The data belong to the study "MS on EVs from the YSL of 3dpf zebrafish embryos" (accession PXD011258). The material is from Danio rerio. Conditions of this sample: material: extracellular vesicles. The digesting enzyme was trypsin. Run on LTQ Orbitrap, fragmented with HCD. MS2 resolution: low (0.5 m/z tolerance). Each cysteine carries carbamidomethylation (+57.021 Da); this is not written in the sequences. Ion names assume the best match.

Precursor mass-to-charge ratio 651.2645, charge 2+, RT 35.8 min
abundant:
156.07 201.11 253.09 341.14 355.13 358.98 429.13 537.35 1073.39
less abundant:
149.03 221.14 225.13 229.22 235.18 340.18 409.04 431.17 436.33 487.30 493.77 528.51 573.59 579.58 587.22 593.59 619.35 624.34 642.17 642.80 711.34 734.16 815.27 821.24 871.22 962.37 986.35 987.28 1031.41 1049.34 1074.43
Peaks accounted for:
- 156.07: y1+ +H
- 253.09: y2+ +P
- 340.18: y3+ +S
- 487.30: y4+ +F
- 624.34: y5+ +H
- 711.34: y6+ +S
- 871.22: y7+ +C
- 436.33: y7++
- 986.35: y8+ +D
- 493.77: y8++
- 1073.39: y9+ +S
- 537.35: y9++
- 229.22: b2+ +DL
- 431.17: b4+ +SD
- 815.27: b7+ +CSH
- 962.37: b8+ +F
- 1049.34: b9+ +S
- 235.18: y2-H2O+
- 1031.41: b9-H2O+
- 201.11: a2+
- 642.17: precursor-H2O++
- 987.28: y8+ 13C
- 1074.43: y9+ 13C
Likeliest peptide: DLSDCSHFSPH [near certain, 99%]
Modified residues: only the fixed ones | Intensity explained: 58% | Protein's organism: Danio rerio | Stretches of unproven order: D1-L2